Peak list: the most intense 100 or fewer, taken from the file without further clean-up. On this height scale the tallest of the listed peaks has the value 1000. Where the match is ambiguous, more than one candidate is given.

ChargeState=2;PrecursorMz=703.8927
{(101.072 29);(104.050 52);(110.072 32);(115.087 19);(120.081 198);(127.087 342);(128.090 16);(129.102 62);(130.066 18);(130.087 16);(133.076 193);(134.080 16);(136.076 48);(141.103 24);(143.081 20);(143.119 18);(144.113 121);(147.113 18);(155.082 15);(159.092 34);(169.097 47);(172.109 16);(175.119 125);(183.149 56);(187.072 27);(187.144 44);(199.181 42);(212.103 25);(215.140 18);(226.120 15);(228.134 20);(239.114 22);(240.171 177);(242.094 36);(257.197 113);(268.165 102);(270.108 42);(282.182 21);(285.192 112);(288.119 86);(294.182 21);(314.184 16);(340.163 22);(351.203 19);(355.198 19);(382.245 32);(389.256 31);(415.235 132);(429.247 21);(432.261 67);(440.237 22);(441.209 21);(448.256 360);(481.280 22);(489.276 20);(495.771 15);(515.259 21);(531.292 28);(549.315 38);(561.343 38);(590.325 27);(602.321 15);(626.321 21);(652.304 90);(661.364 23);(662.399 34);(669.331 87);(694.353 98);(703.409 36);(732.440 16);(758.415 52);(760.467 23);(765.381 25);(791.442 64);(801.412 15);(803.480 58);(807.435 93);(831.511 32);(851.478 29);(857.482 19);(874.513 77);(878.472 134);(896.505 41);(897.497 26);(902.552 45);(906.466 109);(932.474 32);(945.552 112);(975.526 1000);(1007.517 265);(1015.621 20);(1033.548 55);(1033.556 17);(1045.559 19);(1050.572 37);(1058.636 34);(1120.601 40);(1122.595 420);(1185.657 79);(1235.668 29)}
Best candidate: K[Carbamyl]LFPALYQLDR
Match probability: 90%
Could also be: nothing close
Modified residues: carbamylation on K1
Formula: C66H103N17O17
Theoretical neutral mass: 1405.7718 Da
Cleavages seen: 8 of 10
Source protein: Glucose-6-phosphate 1-dehydrogenase (zwf, O68282)
Position in protein: 24-34
Peak assignments: y8 at 975.526, y9 at 1122.595, imm(F) at 120.081, y7 at 878.472, b3-NH3 at 415.235, y1 at 175.119, a1 at 144.113, a2 at 257.197, b2 at 285.192, b2-NH3 at 268.165, y5 at 694.353, y6 at 807.435, b3 at 432.261, imm(Y) at 136.076, int. PA at 169.097, y10 at 1235.668, imm(Q) at 101.072, y4 at 531.292, int. PA-CO at 141.103, int. PAL at 282.182, int. LFPA at 429.247

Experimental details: The material is from Pseudomonas aeruginosa BWHPSA046. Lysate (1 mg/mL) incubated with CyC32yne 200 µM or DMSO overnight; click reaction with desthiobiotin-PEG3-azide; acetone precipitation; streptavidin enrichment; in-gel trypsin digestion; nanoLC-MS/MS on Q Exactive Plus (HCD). Conditions of this sample: strain: PAO1; material: total cell lysate; extract: streptavidin enrichment of desthiobiotin-clicked proteins. Enzymatic digestion was performed using trypsin. These spectra were measured on Q Exactive Plus. Peaks come from MaxQuant's processed lists, in which most multiply charged fragments are given as 1+.